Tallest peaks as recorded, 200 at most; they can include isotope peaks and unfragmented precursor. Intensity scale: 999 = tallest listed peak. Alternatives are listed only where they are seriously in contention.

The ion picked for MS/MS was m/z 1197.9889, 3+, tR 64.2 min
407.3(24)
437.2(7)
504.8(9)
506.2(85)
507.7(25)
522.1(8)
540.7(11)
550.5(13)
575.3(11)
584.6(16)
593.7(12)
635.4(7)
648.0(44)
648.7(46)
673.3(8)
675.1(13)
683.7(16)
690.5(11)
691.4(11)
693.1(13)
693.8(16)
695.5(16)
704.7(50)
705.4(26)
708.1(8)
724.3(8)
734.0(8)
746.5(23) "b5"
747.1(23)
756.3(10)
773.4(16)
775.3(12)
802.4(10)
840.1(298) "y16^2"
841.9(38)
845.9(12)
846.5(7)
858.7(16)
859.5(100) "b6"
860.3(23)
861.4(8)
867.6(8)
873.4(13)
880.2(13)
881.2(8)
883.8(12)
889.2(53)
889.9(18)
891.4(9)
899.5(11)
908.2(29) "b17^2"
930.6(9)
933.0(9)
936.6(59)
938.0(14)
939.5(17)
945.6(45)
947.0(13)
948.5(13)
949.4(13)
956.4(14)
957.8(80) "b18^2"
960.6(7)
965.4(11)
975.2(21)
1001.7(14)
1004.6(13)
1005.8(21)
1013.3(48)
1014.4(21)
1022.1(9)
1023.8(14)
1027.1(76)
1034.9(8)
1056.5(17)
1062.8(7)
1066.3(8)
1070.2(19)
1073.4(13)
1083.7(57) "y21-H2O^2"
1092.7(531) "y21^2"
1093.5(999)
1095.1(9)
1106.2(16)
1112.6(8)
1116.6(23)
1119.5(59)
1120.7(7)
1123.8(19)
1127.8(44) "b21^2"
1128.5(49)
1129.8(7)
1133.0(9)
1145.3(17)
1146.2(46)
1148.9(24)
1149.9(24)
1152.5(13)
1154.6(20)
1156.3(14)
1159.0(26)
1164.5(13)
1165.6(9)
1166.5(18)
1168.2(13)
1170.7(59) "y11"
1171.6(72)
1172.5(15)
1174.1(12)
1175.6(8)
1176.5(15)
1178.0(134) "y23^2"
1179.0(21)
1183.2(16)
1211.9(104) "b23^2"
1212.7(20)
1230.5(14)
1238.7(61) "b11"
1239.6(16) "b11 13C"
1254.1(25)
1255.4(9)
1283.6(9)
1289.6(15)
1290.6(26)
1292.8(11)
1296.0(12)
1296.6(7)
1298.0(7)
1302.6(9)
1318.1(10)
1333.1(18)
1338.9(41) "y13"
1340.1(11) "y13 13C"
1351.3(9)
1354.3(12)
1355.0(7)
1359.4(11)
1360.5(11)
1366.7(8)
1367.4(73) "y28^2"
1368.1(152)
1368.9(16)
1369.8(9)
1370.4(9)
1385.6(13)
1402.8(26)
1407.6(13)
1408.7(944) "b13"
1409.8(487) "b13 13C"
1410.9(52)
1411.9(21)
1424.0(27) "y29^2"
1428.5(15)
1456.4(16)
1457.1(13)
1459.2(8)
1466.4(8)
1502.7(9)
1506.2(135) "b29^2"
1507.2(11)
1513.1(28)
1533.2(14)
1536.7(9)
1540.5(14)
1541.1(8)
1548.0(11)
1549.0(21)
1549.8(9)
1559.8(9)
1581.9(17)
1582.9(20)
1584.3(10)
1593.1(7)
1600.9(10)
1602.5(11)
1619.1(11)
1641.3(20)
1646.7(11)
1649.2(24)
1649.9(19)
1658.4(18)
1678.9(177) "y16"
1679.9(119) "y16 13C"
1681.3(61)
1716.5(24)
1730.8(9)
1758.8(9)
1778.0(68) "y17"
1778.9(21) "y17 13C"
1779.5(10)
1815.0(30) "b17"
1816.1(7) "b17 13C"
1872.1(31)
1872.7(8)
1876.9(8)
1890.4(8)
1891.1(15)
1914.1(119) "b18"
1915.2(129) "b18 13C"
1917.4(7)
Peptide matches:
* (tmt)-C(cam)PSGDLPGPGAGIPPLVVPSRPAPPPPTVSSLYL [99%]
PTMs: a TMT 6/10/11-plex tag on the N-terminus and carbamidomethylation on C1 | Molecular formula: C162[13C]4H264N39[15N]O46S | Calculated monoisotopic mass: 3590.9374 Da | Precursor error: +2.1 ppm | Share of listed intensity explained: 49% | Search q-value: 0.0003 | Precursor neutral mass: 3590.945 Da

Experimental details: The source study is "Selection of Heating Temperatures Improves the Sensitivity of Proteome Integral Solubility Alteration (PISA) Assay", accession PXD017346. Derived from Homo sapiens. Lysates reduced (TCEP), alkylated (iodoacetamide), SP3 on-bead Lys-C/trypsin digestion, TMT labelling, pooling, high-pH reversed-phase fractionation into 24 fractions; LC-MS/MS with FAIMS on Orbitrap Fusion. Sample details: material: cell line lysate. The proteins had been digested by trypsin. Fragmentation: CID; instrument: Orbitrap Fusion. Fragments were measured at unit resolution, so match them within 0.5 m/z.